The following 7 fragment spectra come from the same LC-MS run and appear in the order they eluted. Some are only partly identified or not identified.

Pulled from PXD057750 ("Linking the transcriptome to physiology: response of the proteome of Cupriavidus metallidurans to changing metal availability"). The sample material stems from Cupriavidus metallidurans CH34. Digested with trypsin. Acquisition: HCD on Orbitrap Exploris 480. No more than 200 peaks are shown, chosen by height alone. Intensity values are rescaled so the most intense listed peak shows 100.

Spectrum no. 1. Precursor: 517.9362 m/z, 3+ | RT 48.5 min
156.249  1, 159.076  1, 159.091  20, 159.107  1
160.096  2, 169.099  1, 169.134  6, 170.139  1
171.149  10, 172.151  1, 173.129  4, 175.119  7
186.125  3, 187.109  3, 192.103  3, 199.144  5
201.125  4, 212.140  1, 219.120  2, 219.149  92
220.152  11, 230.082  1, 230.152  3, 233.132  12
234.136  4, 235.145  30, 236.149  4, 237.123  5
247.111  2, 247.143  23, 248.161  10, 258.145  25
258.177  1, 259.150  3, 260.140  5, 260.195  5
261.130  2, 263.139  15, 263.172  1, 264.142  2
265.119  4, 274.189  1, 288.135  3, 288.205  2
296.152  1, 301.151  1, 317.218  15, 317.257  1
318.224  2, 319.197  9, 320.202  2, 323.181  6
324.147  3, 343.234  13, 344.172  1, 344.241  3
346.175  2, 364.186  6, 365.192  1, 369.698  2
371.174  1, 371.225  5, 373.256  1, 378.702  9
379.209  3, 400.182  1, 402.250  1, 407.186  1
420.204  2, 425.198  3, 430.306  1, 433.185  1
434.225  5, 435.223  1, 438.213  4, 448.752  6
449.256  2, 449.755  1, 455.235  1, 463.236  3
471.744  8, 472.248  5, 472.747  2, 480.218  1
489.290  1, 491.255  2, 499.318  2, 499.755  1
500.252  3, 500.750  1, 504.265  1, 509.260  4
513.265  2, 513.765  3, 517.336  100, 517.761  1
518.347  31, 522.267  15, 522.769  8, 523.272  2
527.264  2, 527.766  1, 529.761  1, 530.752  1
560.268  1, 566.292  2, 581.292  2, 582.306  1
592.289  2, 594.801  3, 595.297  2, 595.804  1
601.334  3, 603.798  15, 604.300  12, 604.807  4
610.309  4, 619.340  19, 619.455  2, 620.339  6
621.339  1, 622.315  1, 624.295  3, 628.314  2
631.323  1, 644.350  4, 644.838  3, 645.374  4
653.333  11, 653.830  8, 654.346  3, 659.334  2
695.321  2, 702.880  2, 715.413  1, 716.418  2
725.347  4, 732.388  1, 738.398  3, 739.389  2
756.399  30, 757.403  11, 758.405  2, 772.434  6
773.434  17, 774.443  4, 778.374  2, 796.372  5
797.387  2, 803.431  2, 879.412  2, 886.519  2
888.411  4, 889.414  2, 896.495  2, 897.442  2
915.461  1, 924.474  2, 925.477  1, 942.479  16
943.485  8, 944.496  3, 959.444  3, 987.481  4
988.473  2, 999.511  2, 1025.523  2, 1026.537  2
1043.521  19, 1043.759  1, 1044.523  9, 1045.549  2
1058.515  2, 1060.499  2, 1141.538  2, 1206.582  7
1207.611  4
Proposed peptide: FVVYTWHK[Carbamidomethyl]DATK
Est. probability: 75%
Measured neutral mass: 1550.787 Da
Assignments:
248.161 → y2
319.197 → y3
434.225 → y4
619.340 → y5
756.399 → y6
378.702 → y6++
942.479 → y7
471.744 → y7++
1043.521 → y8
522.267 → y8++
1206.582 → y9
603.798 → y9++
653.333 → y10++
247.143 → b2
230.152 → y2-H2O
601.334 → y5-H2O
369.698 → y6-H2O++
924.474 → y7-H2O
1025.523 → y8-H2O
513.265 → y8-H2O++
219.149 → a2
171.149 → int. VV-CO
199.144 → int. VV
235.145 → int. VY-CO
237.123 → int. YT-CO
260.140 → int. TW-CO
263.139 → int. VY
265.119 → int. YT
288.135 → int. TW
296.152 → int. WH-CO
301.151 → int. K[Carbamidomethyl]D
323.181 → int. HK[Carbamidomethyl]
324.147 → int. WH
346.175 → int. VYT-H2O
364.186 → int. VYT
509.260 → int. WHK[Carbamidomethyl]
610.309 → int. TWHK[Carbamidomethyl]
159.091 → W immonium
160.096 → W immonium isotope
172.151 → int. VV-CO isotope
220.152 → a2 isotope
236.149 → int. VY-CO isotope
264.142 → int. VY isotope
320.202 → y3 isotope
365.192 → int. VYT isotope
472.248 → y7++ isotope
472.747 → y7++ 2nd isotope
513.765 → y8-H2O++ isotope
522.769 → y8++ isotope
523.272 → y8++ 2nd isotope
604.300 → y9++ isotope
620.339 → y5 isotope
621.339 → y5 2nd isotope
653.830 → y10++ isotope
757.403 → y6 isotope
758.405 → y6 2nd isotope
925.477 → y7-H2O isotope
943.485 → y7 isotope
944.496 → y7 2nd isotope
1044.523 → y8 isotope

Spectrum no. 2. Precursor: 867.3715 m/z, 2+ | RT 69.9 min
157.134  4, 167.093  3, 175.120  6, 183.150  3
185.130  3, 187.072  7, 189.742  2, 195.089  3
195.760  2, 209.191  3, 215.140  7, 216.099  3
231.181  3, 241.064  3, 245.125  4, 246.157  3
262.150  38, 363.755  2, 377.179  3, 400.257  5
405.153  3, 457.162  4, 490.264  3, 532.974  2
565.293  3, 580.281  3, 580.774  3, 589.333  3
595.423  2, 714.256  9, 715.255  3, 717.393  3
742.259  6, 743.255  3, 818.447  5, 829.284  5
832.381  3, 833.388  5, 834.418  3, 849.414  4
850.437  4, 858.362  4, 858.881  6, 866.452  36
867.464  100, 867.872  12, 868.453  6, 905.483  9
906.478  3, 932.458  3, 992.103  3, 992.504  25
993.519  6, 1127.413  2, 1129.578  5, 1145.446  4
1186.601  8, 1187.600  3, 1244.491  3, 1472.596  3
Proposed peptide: C[Pyro-carbamidomethyl]PFC[Carbamidomethyl]GHSSTQVLDSR
Est. probability: 75%
Measured neutral mass: 1732.728 Da
Assignments:
175.120 → y1
262.150 → y2
377.179 → y3
490.264 → y4
589.333 → y5
717.393 → y6
818.447 → y7
905.483 → y8
992.504 → y9
1129.578 → y10
565.293 → y10++
1186.601 → y11
241.064 → b2
742.259 → b6
829.284 → b7
1244.491 → b11
1472.596 → b13
245.125 → y2-NH3
1127.413 → b10-H2O
714.256 → a6
858.362 → precursor-H2O++
167.093 → int. GH-CO
195.089 → int. GH
715.255 → a6 isotope
1187.600 → y11 isotope

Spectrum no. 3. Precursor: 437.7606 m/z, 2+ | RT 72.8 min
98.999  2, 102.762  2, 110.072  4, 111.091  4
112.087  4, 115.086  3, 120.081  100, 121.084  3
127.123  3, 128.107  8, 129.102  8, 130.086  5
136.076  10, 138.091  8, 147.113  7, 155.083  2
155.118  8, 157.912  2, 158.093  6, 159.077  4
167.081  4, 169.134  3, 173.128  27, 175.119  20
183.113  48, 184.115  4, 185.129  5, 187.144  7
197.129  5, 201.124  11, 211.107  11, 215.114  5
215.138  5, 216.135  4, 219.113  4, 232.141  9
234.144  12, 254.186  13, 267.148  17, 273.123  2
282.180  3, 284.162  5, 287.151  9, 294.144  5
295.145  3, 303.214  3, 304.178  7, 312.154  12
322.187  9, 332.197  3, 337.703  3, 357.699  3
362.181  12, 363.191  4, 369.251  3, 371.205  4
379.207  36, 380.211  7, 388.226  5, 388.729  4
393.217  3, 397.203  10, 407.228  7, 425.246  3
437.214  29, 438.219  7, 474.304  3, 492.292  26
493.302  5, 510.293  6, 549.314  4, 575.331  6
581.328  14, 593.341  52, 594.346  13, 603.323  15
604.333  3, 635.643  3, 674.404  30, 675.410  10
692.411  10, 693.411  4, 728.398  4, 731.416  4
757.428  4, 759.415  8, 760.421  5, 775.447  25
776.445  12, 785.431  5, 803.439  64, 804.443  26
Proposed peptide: VT[Dehydrated]VTIFGR
Est. probability: 65%
Competing matches: VTVT[Dehydrated]IFGR - 10%
The doubt is over which residue is modified.
Measured neutral mass: 873.507 Da
Assignments (top candidate):
175.119 → y1
232.141 → y2
379.207 → y3
492.292 → y4
593.341 → y5
692.411 → y6
775.447 → y7
388.226 → y7++
183.113 → b2
282.180 → b3
158.093 → y1-NH3
215.114 → y2-NH3
362.181 → y3-NH3
575.331 → y5-H2O
674.404 → y6-H2O
337.703 → y6-H2O++
757.428 → y7-H2O
155.118 → a2
254.186 → a3
173.128 → int. VT-CO
187.144 → int. TI-CO
197.129 → int. TI-H2O
201.124 → int. VT
215.138 → int. TI
284.162 → int. T[Dehydrated]VT
112.087 → R-NH3 immonium
120.081 → F immonium
121.084 → F immonium isotope
184.115 → b2 isotope
380.211 → y3 isotope
388.729 → y7++ isotope
594.346 → y5 isotope
675.410 → y6-H2O isotope
693.411 → y6 isotope
776.445 → y7 isotope

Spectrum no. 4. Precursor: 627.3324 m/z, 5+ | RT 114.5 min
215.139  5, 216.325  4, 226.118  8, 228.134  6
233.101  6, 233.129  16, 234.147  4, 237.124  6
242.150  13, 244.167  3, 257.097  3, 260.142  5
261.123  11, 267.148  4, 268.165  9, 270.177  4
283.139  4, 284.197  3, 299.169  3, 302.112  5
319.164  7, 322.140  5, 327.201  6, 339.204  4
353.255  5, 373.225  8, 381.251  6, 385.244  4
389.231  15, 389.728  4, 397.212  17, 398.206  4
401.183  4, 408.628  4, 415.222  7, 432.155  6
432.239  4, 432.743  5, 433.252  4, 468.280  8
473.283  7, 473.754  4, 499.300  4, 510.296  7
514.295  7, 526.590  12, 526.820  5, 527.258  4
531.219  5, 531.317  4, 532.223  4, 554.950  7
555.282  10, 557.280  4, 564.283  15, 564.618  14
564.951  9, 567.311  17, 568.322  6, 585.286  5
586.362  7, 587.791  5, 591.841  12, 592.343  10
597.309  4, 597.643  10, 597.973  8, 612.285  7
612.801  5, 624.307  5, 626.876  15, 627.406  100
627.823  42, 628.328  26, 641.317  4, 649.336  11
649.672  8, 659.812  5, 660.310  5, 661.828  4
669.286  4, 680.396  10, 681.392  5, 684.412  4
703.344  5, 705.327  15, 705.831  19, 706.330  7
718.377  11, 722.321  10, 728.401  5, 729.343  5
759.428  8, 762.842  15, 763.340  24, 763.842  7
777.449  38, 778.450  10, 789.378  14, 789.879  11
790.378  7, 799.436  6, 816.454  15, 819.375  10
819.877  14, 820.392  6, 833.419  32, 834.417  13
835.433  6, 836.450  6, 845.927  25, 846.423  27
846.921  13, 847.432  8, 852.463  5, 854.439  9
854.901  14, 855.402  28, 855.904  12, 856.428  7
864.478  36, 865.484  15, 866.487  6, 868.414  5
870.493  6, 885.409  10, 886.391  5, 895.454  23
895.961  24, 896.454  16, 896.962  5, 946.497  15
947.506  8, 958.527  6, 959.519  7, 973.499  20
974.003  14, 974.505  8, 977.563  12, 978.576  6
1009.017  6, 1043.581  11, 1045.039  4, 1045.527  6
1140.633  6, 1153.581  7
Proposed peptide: MKIPVFHDDQHGTAIVVGAAVIN[Deamidated]GMQVVGK
Est. probability: 75%
Measured neutral mass: 3131.626 Da
Assignments:
833.419 → y8
946.497 → y9
473.754 → y9++
260.142 → b2
373.225 → b3
703.344 → b12++
789.378 → b14++
526.590 → b14+++
845.927 → b15++
564.283 → b15+++
895.454 → b16++
597.309 → b16+++
973.499 → b18++
649.336 → b18+++
1009.017 → b19++
385.244 → y4-NH3
836.450 → b7-NH3
228.134 → int. VGA
242.150 → int. AAV
284.197 → int. AIV
299.169 → int. VGAA
327.201 → int. QVV
432.155 → int. N[Deamidated]GMQ
564.618 → b15+++ isotope
564.951 → b15+++ 2nd isotope
649.672 → b18+++ isotope
789.879 → b14++ isotope
790.378 → b14++ 2nd isotope
834.417 → y8 isotope
846.423 → b15++ isotope
846.921 → b15++ 2nd isotope
895.961 → b16++ isotope
947.506 → y9 isotope
974.003 → b18++ isotope
974.505 → b18++ 2nd isotope

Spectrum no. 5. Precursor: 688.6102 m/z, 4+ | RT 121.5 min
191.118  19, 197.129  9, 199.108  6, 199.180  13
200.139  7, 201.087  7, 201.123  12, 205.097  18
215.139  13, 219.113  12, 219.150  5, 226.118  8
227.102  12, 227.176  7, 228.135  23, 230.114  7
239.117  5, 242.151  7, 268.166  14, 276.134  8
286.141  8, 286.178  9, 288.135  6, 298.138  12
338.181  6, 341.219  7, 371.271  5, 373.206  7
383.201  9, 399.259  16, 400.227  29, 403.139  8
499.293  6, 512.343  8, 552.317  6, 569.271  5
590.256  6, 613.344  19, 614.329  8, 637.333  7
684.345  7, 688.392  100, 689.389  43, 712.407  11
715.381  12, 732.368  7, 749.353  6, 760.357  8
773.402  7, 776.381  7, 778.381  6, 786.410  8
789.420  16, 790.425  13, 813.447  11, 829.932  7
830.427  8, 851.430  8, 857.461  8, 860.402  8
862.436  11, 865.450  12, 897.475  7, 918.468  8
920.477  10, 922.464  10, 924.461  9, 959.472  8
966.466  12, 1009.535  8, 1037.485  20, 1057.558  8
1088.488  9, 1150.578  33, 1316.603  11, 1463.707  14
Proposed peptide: ITALILDIC[Carbamidomethyl]GGQAGPVDDQTVNVPQR as its M+1 isotope
Est. probability: 90%
Modifications: carbamidomethylation on C9
Bonds covered: 10 of 25
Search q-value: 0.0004
Protein match: Phenylalanine--tRNA ligase beta subunit (pheT, Q1LP75)
Measured neutral mass: 2750.412 Da (M+1 peak)
Assignments:
400.227 → y3
499.293 → y4
613.344 → y5
712.407 → y6
813.447 → y7
684.345 → y12++
215.139 → b2
286.178 → b3
399.259 → b4
512.343 → b5
383.201 → y3-NH3
197.129 → b2-H2O
268.166 → b3-H2O
226.118 → int. AGP
403.139 → int. C[Carbamidomethyl]GGQ

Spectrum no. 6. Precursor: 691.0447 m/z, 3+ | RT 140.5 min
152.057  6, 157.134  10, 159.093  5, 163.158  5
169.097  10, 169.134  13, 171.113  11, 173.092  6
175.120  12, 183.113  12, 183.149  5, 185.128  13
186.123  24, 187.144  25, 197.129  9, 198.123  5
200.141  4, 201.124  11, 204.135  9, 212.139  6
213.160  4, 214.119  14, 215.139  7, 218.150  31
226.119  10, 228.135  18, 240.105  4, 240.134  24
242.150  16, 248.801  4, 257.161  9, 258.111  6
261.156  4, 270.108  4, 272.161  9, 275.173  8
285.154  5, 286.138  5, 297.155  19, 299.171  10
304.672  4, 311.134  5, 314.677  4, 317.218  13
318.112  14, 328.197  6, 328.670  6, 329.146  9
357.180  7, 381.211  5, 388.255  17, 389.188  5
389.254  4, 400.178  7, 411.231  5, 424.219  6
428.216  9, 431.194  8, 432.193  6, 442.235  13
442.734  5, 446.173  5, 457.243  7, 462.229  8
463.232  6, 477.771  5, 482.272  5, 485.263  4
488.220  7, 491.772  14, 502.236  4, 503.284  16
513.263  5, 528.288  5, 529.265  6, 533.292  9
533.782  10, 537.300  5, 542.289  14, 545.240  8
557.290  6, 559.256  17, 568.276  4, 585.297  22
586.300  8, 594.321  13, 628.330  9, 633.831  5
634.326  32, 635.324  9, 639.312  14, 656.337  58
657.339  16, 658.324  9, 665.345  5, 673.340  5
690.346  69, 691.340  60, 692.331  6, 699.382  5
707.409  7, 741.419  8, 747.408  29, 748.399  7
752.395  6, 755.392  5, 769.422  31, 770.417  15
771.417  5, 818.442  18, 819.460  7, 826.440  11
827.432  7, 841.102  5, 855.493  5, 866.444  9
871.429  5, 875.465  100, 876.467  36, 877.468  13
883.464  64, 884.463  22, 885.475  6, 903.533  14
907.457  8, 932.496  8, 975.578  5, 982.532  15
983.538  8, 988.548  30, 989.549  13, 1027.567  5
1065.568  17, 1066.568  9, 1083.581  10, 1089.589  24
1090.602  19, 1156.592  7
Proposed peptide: AK[Carbamidomethyl]AEQALNVTLGAIMDAVAK
Est. probability: 55%
Competing matches: [Carbamidomethyl]-AKAEQALNVTLGAIMDAVAK - 15%
The doubt is over which residue is modified.
Measured neutral mass: 2070.112 Da
Assignments (top candidate):
218.150 → y2
317.218 → y3
388.255 → y4
503.284 → y5
634.326 → y6
747.408 → y7
818.442 → y8
875.465 → y9
988.548 → y10
1089.589 → y11
257.161 → b2
328.197 → b3
457.243 → b4
585.297 → b5
656.337 → b6
328.670 → b6++
769.422 → b7
883.464 → b8
442.235 → b8++
982.532 → b9
491.772 → b9++
1083.581 → b10
542.289 → b10++
200.141 → y2-H2O
201.124 → y2-NH3
240.134 → b2-NH3
568.276 → b5-NH3
639.312 → b6-NH3
752.395 → b7-NH3
866.444 → b8-NH3
1065.568 → b10-H2O
533.292 → b10-H2O++
533.782 → b10-NH3++
157.134 → int. AL-CO
171.113 → int. LG
185.128 → int. AL
186.123 → int. NV-CO
187.144 → int. TL-CO
197.129 → int. TL-H2O
214.119 → int. NV
215.139 → int. TL
228.135 → int. LN
242.150 → int. LGA
258.111 → int. EQ
272.161 → int. TLG
286.138 → int. DAV
299.171 → int. ALN
311.134 → int. AEQ-H2O
318.112 → int. MDA
329.146 → int. AEQ
431.194 → int. AIMD
442.734 → b8++ isotope
586.300 → b5 isotope
635.324 → y6 isotope
657.339 → b6 isotope
876.467 → y9 isotope
877.468 → y9 2nd isotope
884.463 → b8 isotope
983.538 → b9 isotope
989.549 → y10 isotope
1066.568 → b10-H2O isotope
1090.602 → y11 isotope

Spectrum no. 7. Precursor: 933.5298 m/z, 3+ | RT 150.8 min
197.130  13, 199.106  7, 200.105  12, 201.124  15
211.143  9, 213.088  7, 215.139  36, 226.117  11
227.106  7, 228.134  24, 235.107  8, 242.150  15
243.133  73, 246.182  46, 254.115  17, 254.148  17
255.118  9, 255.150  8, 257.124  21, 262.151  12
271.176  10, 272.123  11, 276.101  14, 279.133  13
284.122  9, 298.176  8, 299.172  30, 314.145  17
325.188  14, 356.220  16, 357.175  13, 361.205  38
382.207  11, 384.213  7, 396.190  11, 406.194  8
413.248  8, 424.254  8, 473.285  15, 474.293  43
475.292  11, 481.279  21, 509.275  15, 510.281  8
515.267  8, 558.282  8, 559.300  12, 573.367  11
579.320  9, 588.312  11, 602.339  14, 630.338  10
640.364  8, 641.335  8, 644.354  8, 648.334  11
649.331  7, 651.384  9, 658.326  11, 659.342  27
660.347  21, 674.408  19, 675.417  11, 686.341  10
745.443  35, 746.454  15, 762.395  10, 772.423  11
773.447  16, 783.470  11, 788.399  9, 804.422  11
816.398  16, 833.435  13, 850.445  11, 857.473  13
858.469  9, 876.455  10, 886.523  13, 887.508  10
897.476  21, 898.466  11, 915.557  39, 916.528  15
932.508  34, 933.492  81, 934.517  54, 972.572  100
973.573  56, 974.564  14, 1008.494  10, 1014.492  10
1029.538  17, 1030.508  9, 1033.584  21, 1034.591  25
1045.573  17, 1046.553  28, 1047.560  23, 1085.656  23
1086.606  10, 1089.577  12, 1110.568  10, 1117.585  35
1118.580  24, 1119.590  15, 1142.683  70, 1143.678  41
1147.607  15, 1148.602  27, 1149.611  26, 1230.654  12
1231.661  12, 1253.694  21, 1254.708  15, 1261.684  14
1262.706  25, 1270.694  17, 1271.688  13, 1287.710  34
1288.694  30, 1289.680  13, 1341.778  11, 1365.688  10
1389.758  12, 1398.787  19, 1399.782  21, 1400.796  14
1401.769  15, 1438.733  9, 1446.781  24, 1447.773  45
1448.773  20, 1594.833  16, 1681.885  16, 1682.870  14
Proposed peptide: IELYEK[Carbamidomethyl]VNALGIGAQGLGGLATVLDVK
Est. probability: 75%
Measured neutral mass: 2797.568 Da
Assignments:
246.182 → y2
361.205 → y3
474.293 → y4
573.367 → y5
674.408 → y6
745.443 → y7
915.557 → y9
972.572 → y10
1085.656 → y11
1142.683 → y12
1341.778 → y14
1398.787 → y15
243.133 → b2
356.220 → b3
648.334 → b5
833.435 → b6
1046.553 → b8
1117.585 → b9
559.300 → b9++
1230.654 → b10
1287.710 → b11
644.354 → b11++
857.473 → b16++
1253.694 → y13-NH3
974.564 → y21-H2O++
816.398 → b6-NH3
1029.538 → b8-NH3
515.267 → b8-NH3++
1270.694 → b11-NH3
215.139 → a2
1399.782 → precursor++
200.105 → int. AQ
201.124 → int. TV
228.134 → int. GIG
242.150 → int. ALG
257.124 → int. GAQ
299.172 → int. NAL
314.145 → int. GAQG
475.292 → y4 isotope
675.417 → y6 isotope
973.573 → y10 isotope
1047.560 → b8 isotope
1118.580 → b9 isotope
1119.590 → b9 2nd isotope
1143.678 → y12 isotope
1231.661 → b10 isotope
1254.708 → y13-NH3 isotope
1271.688 → b11-NH3 isotope